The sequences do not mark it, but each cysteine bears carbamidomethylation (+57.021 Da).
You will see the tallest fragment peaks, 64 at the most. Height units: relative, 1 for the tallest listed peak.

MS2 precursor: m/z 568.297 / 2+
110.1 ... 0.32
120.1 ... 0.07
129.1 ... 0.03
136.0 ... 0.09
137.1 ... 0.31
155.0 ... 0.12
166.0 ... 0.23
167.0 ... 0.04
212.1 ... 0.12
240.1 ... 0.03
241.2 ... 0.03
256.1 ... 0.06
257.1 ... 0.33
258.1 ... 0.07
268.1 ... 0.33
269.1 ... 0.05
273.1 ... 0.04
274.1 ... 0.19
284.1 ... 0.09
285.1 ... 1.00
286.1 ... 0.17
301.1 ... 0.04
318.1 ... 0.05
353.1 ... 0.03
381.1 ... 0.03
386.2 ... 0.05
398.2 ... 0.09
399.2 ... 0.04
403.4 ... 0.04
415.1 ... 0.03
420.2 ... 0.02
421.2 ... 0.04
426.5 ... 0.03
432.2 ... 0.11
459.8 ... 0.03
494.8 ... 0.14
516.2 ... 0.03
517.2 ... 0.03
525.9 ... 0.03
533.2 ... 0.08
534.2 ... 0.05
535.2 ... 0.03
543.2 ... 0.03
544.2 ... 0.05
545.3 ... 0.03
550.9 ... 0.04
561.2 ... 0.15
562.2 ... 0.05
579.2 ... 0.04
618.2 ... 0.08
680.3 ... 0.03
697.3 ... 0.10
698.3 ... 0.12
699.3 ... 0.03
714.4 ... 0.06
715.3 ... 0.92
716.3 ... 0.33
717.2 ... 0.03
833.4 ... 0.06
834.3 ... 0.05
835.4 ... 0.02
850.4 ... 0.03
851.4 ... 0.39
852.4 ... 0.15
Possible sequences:
1. FHK(+8.01)PGENYK(+8.01) [almost certain, 99%]
Mods: a heavy SILAC label on K3 and a heavy SILAC label on K9 | Theoretical neutral mass: 1134.5793 Da | Explained intensity: 67% | Order not fixed by the main ion series: none
Matched peaks: b2 (285.1); y6 (715.3); y7 (851.4); y6 isotope (716.3); a2 (257.1); imm. H (110.1); y1-18 (137.1); y7 isotope (852.4); y4 (561.2); y8^2+ (494.8); y1 (155.0); y6-17 (698.3); y3 (432.2); y6-18 (697.3); imm. Y (136.0); y5 (618.2); y7-18 (833.4); y2 (318.1); y4-17 (544.2); y4 isotope (562.2); b3 (421.2); y4-18 (543.2); y6-17 isotope (699.3); y3-17 (415.1)

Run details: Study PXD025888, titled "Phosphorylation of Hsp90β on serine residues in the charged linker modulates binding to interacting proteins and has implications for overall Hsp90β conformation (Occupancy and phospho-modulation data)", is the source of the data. The analysed material came from Homo sapiens. Measurements were performed with Orbitrap Fusion as the instrument. Fragment masses are of low resolution, good to about 0.5 m/z.